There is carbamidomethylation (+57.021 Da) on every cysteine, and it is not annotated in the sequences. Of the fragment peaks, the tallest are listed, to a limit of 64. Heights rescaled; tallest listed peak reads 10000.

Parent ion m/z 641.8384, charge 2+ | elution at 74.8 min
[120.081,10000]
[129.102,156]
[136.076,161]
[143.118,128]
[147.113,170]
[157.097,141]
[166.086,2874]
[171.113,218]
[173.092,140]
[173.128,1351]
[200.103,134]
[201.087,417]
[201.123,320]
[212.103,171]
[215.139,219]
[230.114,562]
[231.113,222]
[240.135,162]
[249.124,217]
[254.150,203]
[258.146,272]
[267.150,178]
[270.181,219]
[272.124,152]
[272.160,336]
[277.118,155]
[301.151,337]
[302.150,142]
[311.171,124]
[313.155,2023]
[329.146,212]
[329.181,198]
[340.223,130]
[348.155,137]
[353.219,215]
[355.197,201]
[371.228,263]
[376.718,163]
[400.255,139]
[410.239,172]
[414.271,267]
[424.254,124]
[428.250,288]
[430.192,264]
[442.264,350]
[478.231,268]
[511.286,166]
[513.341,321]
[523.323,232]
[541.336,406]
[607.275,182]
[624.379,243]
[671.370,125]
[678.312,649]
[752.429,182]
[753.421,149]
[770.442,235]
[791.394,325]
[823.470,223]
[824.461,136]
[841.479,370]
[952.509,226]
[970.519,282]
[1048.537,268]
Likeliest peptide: VGLTGLTQAEFF (very high, 99%)
Mods: none
Elemental formula: C60H91N13O18
Calculated monoisotopic mass: 1281.6605 Da
Explained intensity: 77%
Cleavages seen: 9 of 11
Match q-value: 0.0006
Species: Dehalobacter restrictus
Measured neutral mass: 1281.662 Da
Order taken from the database: V1-G2, T7-Q8
Fragment matches: 120.081 Imm-F, 129.102 a2, 143.118 internal-GL-CO, 157.097 b2, 166.086 y1, 171.113 internal-GL, 173.092 internal-AE-CO, 200.103 internal-QA, 201.087 internal-AE, 212.103 internal-TQ-H2O, 215.139 internal-LT, 230.114 internal-TQ, 249.124 internal-EF-CO, 254.150 internal-GLT-H2O, 270.181 b3, 272.160 internal-GLT, 277.118 internal-EF, 301.151 internal-TQA, 313.155 y2, 329.146 internal-QAE, 329.181 internal-GLTG, 348.155 internal-AEF, 353.219 b4-H2O, 371.228 b4, 400.255 a5, 410.239 b5-H2O, 428.250 b5, 430.192 internal-TQAE, 513.341 a6, 523.323 b6-H2O, 541.336 b6, 752.429 b8-H2O, 753.421 b8-NH3, 770.442 b8, 823.470 b9-H2O, 841.479 b9, 952.509 b10-H2O, 970.519 b10

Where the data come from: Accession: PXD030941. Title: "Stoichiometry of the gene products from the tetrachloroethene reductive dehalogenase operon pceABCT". The sample derives from Dehalobacter restrictus. Peptides were produced with trypsin as the protease. Fragmentation was carried out by HCD, with Orbitrap Exploris 480 as the instrument.